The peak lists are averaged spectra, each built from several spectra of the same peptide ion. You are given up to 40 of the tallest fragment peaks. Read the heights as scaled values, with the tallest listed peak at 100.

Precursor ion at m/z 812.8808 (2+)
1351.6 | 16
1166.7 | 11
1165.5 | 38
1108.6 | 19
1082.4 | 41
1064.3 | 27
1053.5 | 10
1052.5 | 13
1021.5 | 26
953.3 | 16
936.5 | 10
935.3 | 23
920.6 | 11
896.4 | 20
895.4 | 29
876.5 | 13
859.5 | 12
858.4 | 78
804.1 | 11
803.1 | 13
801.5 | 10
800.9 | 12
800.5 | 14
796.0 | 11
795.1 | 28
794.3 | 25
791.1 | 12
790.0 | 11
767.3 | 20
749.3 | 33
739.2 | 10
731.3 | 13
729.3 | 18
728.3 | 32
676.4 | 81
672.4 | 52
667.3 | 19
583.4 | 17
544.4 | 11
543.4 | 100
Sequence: SWWGSYWEPSLAR
How sure: almost certain, 99%
Modified residues: none
Molecular formula: C78H101N19O20
Monoisotopic mass: 1623.7470 Da
Cleavages seen: 7 of 12
Residues whose order the peaks leave open: S1-W2, P9-R13
Assignments: 543.4: y5, 544.4: y5 isotope, 583.4: y10(2+), 672.4: y6, 676.4: y11(2+), 749.3: b6-18, 767.3: b6, 858.4: y7, 859.5: y7 isotope, 935.3: b7-18, 953.3: b7, 1021.5: y8, 1082.4: b8, 1108.6: y9, 1165.5: y10, 1166.7: y10 isotope, 1351.6: y11

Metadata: The sample was prepared from Rattus norvegicus. The method of fragmentation was CID. The fragment scans are low resolution (about ±0.5 m/z).